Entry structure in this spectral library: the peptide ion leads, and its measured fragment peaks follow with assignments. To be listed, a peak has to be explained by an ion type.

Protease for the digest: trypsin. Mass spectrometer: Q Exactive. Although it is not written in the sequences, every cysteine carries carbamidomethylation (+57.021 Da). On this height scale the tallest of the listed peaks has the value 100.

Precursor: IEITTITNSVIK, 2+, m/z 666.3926
102.055 3 imm(E)
129.102 9 y1-H2O
130.086 5 y1-NH3
147.113 8 y1
187.108 8 internal SV
215.139 76 a2
243.134 100 b2
260.197 8 y2
285.120 4 internal TNS-H2O
303.131 4 internal TNS
356.217 6 b3
359.266 4 y3
402.199 4 internal TNSV
446.297 7 y4
540.306 3 b5-H2O
560.340 9 y5
661.388 48 y6
774.472 40 y7
875.521 59 y8
976.568 93 y9
1071.635 3 y10-H2O
1089.651 49 y10
1218.692 3 y11
1219.704 3 y11 iso1
Posterior probability: 99%

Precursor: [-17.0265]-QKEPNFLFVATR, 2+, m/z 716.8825
120.081 9 imm(F)
175.119 12 y1
212.103 13 internal PN
222.124 10 b2-H2O
240.135 16 b2
347.204 13 y3
351.167 12 b3-H2O
359.172 10 internal PNF
369.177 21 b3
446.272 20 y4
593.341 51 y5
706.425 44 y6
727.346 5 b6
853.495 39 y7
967.536 24 y8
1047.563 5 y9-NH3
1064.590 100 y9
1193.630 7 y10
Posterior probability: 99%

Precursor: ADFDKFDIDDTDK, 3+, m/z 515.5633
120.081 100 imm(F)
129.102 70 y1-H2O
130.086 16 y1-NH3
147.113 28 y1
159.077 16 a2
187.072 13 b2
244.129 16 y2-H2O
262.140 14 y2
363.187 17 y3
478.214 16 y4
593.242 28 y5
706.324 27 y6
821.351 36 y7
968.421 45 y8
Posterior probability: 99%